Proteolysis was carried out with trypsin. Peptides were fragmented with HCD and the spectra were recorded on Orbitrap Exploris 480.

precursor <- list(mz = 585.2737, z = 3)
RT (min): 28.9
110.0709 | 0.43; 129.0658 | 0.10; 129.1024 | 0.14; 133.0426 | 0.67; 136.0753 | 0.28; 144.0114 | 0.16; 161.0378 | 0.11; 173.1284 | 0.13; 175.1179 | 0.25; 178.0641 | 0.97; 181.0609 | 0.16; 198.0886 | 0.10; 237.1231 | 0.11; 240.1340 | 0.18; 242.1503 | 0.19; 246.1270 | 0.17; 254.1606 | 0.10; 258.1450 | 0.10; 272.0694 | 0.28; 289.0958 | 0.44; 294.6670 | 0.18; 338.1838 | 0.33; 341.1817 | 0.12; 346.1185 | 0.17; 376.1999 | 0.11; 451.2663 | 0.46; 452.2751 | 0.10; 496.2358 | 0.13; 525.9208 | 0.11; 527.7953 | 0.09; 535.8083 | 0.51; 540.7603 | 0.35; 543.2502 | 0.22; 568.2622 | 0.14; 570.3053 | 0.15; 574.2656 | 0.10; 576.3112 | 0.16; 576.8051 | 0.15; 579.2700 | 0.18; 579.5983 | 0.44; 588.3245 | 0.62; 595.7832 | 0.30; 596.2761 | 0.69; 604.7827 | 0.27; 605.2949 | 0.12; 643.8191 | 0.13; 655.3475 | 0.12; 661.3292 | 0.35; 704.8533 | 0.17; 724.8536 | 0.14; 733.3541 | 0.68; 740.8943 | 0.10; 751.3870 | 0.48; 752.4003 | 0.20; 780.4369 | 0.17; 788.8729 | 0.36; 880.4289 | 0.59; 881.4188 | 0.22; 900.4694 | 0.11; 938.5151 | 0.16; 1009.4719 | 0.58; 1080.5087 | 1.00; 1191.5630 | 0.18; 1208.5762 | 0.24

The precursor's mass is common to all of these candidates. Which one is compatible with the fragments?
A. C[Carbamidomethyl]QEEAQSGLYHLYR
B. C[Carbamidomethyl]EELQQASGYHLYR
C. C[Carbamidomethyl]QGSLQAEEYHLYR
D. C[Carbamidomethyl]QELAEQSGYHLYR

The answer is C, C[Carbamidomethyl]QGSLQAEEYHLYR.

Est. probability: 0.90
Peak annotations: 110.0709 -> immonium H, 133.0426 -> a1, 136.0753 -> immonium Y, 175.1179 -> y1, 240.1340 -> internal GSL-H2O, 242.1503 -> internal LQ, 258.1450 -> internal GSL, 272.0694 -> b2-NH3, 289.0958 -> b2, 294.6670 -> y4^2, 338.1838 -> y2, 346.1185 -> b3, 376.1999 -> y5^2, 451.2663 -> y3, 496.2358 -> y7-H2O^2, 540.7603 -> y8^2, 579.2700 -> prec-H2O^3, 579.5983 -> prec-NH3^3, 588.3245 -> y4, 595.7832 -> y9-H2O^2, 596.2761 -> y9-NH3^2, 604.7827 -> y9^2, 661.3292 -> y10^2, 704.8533 -> y11^2, 724.8536 -> y12-NH3^2, 733.3541 -> y12^2, 751.3870 -> y5, 788.8729 -> y13-NH3^2, 880.4289 -> y6, 1009.4719 -> y7, 1080.5087 -> y8, 1208.5762 -> y9